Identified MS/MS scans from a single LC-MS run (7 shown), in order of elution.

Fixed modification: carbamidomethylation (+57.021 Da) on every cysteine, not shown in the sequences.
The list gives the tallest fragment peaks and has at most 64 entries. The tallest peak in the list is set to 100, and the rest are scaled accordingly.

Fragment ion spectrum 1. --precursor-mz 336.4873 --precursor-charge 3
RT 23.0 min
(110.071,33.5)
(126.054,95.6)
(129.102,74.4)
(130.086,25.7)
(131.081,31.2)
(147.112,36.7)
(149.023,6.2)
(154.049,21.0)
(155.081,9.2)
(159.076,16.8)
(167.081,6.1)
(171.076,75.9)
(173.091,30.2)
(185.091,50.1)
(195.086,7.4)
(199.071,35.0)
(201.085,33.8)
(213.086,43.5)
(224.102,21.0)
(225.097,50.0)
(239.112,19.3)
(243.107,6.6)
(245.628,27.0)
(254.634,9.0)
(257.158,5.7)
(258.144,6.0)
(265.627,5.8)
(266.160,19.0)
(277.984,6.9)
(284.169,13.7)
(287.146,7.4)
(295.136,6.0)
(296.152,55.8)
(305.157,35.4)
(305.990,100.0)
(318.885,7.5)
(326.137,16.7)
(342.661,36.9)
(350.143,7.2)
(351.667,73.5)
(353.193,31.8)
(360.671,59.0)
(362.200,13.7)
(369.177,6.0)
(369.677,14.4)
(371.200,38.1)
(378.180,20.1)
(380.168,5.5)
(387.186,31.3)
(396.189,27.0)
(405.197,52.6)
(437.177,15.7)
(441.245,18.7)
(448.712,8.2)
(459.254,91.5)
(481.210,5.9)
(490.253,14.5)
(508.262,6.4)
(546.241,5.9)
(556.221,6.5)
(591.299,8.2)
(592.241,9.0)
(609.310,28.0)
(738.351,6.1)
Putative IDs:
#1 (pyro)-QSAETHSHK [very high, 99%]
Mods: cyclisation to pyroglutamate on the N-terminus; Molecular formula: C41H62N14O16; Protein's organism: Homo sapiens
Annotated peaks: y1 (147.112), y2 (284.169), y3 (371.200), y4 (508.262), y4++ (254.634), y5 (609.310), y5++ (305.157), y6 (738.351), y6++ (369.677), y7++ (405.197), y8++ (448.712), b2 (199.071), y1-H2O (129.102), y1-NH3 (130.086), y2-H2O (266.160), y3-H2O (353.193), y4-H2O (490.253), y4-H2O++ (245.628), y5-H2O (591.299), y5-H2O++ (296.152), y6-H2O++ (360.671), y7-H2O++ (396.189), a2 (171.076), imm H (110.071)

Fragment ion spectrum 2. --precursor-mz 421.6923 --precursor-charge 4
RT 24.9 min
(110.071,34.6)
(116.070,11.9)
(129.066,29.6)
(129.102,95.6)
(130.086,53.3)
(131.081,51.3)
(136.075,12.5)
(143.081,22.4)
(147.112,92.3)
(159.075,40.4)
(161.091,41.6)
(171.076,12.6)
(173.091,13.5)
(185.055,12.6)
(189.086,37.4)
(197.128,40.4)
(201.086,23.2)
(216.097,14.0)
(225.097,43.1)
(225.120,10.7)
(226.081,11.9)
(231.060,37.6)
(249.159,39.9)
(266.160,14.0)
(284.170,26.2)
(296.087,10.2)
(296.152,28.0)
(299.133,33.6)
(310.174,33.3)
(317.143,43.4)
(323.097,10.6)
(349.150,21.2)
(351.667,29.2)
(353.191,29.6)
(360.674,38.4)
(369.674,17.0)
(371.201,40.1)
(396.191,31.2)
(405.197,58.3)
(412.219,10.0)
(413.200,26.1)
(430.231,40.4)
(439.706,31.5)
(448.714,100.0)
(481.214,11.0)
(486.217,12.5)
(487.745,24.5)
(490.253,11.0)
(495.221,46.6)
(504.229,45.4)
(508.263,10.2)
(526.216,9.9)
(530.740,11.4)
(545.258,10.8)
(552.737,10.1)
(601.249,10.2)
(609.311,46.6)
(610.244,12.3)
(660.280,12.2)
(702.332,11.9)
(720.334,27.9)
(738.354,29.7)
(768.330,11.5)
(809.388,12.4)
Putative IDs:
#1 TSQLDDQSAETHSHK [very high, 99%]
Mods: none; Molecular formula: C67H106N22O29; Protein's organism: Homo sapiens
Annotated peaks: y1 (147.112), y2 (284.170), y3 (371.201), y4 (508.263), y5 (609.311), y6 (738.354), y6++ (369.674), y7 (809.388), y7++ (405.197), y8++ (448.714), b2 (189.086), b3 (317.143), b4 (430.231), b5 (545.258), b6 (660.280), y1-H2O (129.102), y1-NH3 (130.086), y2-H2O (266.160), y3-H2O (353.191), y4-H2O (490.253), y5-H2O++ (296.152), y6-H2O (720.334), y6-H2O++ (360.674), y7-H2O++ (396.191), y8-H2O++ (439.706), y9-NH3++ (504.229), b2-H2O (171.076), b3-H2O (299.133), b4-H2O (412.219), b4-NH3 (413.200), a2 (161.091), internal-SA-CO (131.081), internal-SA (159.075), internal-AE-CO (173.091), internal-AE (201.086), internal-SQ (216.097), internal-HS (225.097), internal-DD (231.060), imm H (110.071)

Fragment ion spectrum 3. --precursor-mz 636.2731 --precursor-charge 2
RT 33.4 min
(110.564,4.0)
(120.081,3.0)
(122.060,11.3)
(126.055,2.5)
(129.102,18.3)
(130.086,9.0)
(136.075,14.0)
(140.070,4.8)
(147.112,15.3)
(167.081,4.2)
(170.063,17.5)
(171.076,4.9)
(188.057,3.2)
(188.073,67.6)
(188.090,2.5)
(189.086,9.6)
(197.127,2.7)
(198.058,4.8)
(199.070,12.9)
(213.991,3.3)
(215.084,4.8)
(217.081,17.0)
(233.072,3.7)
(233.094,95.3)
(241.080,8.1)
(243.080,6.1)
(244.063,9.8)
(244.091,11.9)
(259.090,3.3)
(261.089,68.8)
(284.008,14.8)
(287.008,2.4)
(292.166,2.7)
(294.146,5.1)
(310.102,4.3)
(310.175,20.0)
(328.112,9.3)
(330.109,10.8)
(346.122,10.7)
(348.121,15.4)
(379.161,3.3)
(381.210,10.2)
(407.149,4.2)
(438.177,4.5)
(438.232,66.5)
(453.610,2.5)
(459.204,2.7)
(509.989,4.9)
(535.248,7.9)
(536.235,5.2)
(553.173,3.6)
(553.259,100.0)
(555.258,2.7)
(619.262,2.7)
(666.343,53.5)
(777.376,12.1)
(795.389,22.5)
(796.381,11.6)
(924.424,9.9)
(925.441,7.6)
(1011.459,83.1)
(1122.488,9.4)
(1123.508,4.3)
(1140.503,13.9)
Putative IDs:
#1 MESEELN(deam)GAYK [very high, 99%]
Mods: deamidation on N7; Molecular formula: C53H82N12O22S; Protein's organism: Homo sapiens
Annotated peaks: y1 (147.112), y2 (310.175), y3 (381.210), y4 (438.232), y5 (553.259), y6 (666.343), y7 (795.389), y8 (924.424), y9 (1011.459), y10 (1140.503), b2 (261.089), b3 (348.121), y1-H2O (129.102), y1-NH3 (130.086), y2-H2O (292.166), y5-NH3 (536.235), y7-H2O (777.376), y10-H2O (1122.488), b2-H2O (243.080), b3-H2O (330.109), a2 (233.094), internal-ES-CO (189.086), internal-ES-H2O (199.070), internal-ES (217.081), internal-EE-H2O (241.080), internal-N(deam)GA (244.091), internal-EE (259.090), internal-ESE-H2O (328.112), internal-ESE (346.122), internal-SEEL (459.204), imm Y (136.075)

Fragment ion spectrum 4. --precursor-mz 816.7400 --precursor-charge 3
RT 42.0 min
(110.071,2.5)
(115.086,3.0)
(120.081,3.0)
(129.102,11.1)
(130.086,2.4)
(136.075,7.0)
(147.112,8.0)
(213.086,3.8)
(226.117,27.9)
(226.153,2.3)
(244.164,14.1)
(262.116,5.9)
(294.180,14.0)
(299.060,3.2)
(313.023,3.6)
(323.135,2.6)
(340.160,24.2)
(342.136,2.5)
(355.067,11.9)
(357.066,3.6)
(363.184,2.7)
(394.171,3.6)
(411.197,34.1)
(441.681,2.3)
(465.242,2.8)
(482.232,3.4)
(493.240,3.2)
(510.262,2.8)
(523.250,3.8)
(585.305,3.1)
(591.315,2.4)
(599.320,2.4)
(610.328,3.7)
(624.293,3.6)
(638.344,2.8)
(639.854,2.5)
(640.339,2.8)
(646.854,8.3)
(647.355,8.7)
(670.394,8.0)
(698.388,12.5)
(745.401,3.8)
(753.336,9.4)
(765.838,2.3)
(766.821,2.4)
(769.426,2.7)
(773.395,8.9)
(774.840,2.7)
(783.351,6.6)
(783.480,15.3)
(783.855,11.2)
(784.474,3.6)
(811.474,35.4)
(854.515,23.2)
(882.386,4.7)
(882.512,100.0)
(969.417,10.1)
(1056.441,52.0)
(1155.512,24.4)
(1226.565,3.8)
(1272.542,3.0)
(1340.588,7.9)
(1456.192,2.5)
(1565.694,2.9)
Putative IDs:
#1 SQKQNLLAPQNAVSSEETNDFK [high, 90%]
Mods: none; Molecular formula: C103H166N30O39; Protein's organism: Homo sapiens
Annotated peaks: y1 (147.112), y2 (294.180), y4 (523.250), y5 (624.293), y6 (753.336), y7 (882.386), y8 (969.417), y9 (1056.441), y10 (1155.512), y11 (1226.565), y12 (1340.588), y14 (1565.694), y14++ (783.351), b12++ (647.355), y1-H2O (129.102), y1-NH3 (130.086), y14-NH3++ (774.840), b12-H2O++ (638.344), internal-PQN (340.160), internal-APQN (411.197), internal-PQNAV (510.262), imm F (120.081), y14++ isotope (783.855)

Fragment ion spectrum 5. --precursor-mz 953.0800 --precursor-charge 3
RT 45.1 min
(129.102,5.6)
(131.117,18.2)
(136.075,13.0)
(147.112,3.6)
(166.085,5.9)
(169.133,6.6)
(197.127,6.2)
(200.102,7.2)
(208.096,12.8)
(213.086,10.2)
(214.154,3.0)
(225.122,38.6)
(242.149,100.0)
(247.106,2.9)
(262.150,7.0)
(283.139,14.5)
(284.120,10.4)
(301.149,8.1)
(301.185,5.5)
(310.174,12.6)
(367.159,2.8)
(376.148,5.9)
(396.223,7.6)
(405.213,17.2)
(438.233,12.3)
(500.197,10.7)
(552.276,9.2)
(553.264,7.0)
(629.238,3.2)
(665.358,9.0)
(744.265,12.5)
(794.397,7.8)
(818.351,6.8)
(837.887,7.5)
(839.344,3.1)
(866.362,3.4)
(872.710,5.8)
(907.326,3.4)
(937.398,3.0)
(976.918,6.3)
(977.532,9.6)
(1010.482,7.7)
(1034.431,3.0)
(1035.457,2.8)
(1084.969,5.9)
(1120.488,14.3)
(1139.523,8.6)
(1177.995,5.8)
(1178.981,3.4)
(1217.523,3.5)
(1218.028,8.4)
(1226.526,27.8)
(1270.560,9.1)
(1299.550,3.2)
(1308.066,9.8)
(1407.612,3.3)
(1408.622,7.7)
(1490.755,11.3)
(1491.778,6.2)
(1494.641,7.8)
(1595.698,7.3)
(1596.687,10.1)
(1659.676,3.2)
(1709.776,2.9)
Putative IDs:
#1 IQYPDATDEDITSHMESEELNGAYK via the M+1 peak [high, 90%]
Mods: none; Molecular formula: C121H182N30O48S; Protein's organism: Homo sapiens
Annotated peaks: y1 (147.112), y2 (310.174), y4 (438.233), y5 (552.276), y6 (665.358), y7 (794.397), y9 (1010.482), y10 (1139.523), y11 (1270.560), y12 (1407.612), y13 (1494.641), y14 (1595.698), y17++ (976.918), y18++ (1034.431), y19++ (1084.969), y20++ (1120.488), y21++ (1177.995), y22++ (1226.526), y23++ (1308.066), b2 (242.149), b3 (405.213), y1-H2O (129.102), y22-H2O++ (1217.523), y22-NH3++ (1218.028), y23-NH3++ (1299.550), b2-NH3 (225.122), a2 (214.154), internal-PD (213.086), internal-YPD (376.148), internal-PDATD (500.197), internal-PDATDE (629.238), imm Y (136.075), y12 isotope (1408.622)

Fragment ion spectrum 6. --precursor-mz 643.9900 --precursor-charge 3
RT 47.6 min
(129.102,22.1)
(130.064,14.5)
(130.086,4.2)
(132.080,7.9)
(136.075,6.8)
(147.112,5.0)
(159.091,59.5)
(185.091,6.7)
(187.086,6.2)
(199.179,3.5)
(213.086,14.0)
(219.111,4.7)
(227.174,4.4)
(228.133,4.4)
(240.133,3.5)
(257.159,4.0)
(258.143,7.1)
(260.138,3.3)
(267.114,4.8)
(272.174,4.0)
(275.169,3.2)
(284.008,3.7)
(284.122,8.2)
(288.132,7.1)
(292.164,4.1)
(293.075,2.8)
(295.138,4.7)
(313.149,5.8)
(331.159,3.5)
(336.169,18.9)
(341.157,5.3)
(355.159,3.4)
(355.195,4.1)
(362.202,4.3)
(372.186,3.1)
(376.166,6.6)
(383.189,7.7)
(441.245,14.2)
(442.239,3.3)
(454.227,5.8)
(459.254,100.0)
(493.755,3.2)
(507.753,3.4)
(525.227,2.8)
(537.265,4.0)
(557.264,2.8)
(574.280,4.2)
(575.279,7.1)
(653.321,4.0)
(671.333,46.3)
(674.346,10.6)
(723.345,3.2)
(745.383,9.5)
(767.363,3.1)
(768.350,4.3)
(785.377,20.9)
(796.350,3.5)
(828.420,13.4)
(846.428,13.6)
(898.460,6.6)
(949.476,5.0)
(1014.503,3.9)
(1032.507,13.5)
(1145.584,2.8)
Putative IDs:
#1 KYPDAVATWLNPDPSQK [very high, 99%]
Mods: none; Molecular formula: C88H132N22O27; Protein's organism: Homo sapiens
Annotated peaks: y1 (147.112), y2 (275.169), y3 (362.202), y4 (459.254), y5 (574.280), y6 (671.333), y6++ (336.169), y7 (785.377), y8 (898.460), b2 (292.164), b5 (575.279), b6 (674.346), b7 (745.383), b8 (846.428), b9 (1032.507), b10 (1145.584), y1-H2O (129.102), y1-NH3 (130.086), y2-H2O (257.159), y2-NH3 (258.143), y4-H2O (441.245), y6-H2O (653.321), y7-H2O (767.363), y7-NH3 (768.350), b3-NH3 (372.186), b5-H2O (557.264), b8-H2O (828.420), b9-H2O (1014.503), b9-H2O++ (507.753), internal-PS (185.091), internal-PD (213.086), internal-LN (228.133), internal-TW-CO (260.138), internal-PDA (284.122), internal-TW (288.132), internal-PSQ-H2O (295.138), internal-PSQ (313.149), internal-PDAV (383.189), internal-PDAVA (454.227), internal-PDPSQ (525.227), imm Y (136.075), imm W (159.091)

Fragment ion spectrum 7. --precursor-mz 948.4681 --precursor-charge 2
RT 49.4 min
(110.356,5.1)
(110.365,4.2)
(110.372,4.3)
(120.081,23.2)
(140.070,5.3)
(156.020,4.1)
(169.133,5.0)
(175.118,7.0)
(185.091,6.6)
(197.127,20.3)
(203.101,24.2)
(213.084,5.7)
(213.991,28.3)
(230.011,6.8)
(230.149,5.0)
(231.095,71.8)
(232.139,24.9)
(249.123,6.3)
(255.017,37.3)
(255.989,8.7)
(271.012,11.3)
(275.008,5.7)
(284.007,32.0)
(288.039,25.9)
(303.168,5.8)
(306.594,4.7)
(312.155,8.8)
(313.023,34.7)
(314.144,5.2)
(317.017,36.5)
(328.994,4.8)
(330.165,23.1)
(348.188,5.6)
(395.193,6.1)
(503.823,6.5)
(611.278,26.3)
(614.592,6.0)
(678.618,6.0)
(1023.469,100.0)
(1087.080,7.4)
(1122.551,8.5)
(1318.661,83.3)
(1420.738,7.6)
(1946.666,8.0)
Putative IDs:
#1 TEVFTPVVPTVDTYDGR [very high, 99%]
Mods: none; Molecular formula: C85H130N20O29; Protein's organism: Homo sapiens
Annotated peaks: y1 (175.118), y2 (232.139), y5 (611.278), y9 (1023.469), y10 (1122.551), y12 (1318.661), b2 (231.095), b3 (330.165), b2-H2O (213.084), b3-H2O (312.155), a2 (203.101), internal-PV-CO (169.133), internal-PV (197.127), internal-FT (249.123), internal-VFT (348.188), imm F (120.081)

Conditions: Taxon: Homo sapiens. Tandem mass spectra were obtained by HCD.